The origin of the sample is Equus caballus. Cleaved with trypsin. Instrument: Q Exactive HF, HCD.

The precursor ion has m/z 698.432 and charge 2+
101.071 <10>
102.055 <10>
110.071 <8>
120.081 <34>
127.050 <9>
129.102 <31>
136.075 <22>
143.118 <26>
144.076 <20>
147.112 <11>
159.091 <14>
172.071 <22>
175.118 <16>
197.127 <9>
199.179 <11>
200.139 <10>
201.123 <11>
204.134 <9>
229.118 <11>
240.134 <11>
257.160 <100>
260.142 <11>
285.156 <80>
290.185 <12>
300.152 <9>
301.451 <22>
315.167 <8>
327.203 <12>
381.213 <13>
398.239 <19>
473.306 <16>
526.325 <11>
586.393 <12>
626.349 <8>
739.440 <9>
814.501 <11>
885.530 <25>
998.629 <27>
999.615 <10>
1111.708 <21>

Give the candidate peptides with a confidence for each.
[Carbamidomethyl]-NLLLAEVINVIK (85%)

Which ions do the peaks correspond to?
- a2, 257.160
- b2, 285.156
- y1-H2O, 129.102
- y9, 998.629
- y8, 885.530
- b1, 172.071
- y10, 1111.708
- a1, 144.076
- b3, 398.239
- y4, 473.306
- b3-NH3, 381.213
- internal VIN, 327.203
- y5, 586.393
- internal EV-CO, 201.123
- y1, 147.112
- internal EV, 229.118
- y7, 814.501
- imm E, 102.055